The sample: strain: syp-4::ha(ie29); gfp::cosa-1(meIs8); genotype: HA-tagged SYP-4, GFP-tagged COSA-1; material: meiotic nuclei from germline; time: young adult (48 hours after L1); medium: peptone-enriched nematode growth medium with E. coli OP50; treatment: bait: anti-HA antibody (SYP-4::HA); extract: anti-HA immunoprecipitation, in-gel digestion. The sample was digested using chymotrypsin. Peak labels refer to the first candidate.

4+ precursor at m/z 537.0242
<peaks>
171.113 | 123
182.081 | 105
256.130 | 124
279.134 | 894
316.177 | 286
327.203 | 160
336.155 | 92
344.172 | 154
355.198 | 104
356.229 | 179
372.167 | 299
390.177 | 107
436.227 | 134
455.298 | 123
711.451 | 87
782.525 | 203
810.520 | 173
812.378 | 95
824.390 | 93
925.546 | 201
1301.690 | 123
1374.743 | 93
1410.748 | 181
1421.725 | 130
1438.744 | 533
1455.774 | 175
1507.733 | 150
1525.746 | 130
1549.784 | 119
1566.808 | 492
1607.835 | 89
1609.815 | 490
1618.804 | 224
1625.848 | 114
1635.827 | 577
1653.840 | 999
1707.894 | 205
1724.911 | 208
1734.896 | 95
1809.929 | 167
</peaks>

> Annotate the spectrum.
171.113  int VA
182.081  y1
279.134  y2
327.203  int VGAV
336.155  y3
356.229  b4
711.451  b8
782.525  a9
810.520  b9
925.546  b10
1301.690  b13
1374.743  b14-CH4SO
1410.748  a14
1421.725  b14-NH3
1438.744  b14
1549.784  b15-NH3
1566.808  b15
1625.848  a16
1635.827  b16-H2O
1653.840  b16
1734.896  b17-H2O
1809.929  b18

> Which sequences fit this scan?
* KGVAKVGAVDM[Oxidation]TQHQSVGGPY (0.98)

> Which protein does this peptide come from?
Protein disulfide-isomerase A6 homolog (pdi-6, Q11067), residues 72 to 92.

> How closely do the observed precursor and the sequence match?
m/z calculated: 537.0244. Resulting error: -0.3 ppm.

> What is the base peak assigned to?
The peak at m/z 1653.840 is the ion b16, which here means the first 16 residues (KGVAKVGAVDMTQHQS), charge 1+.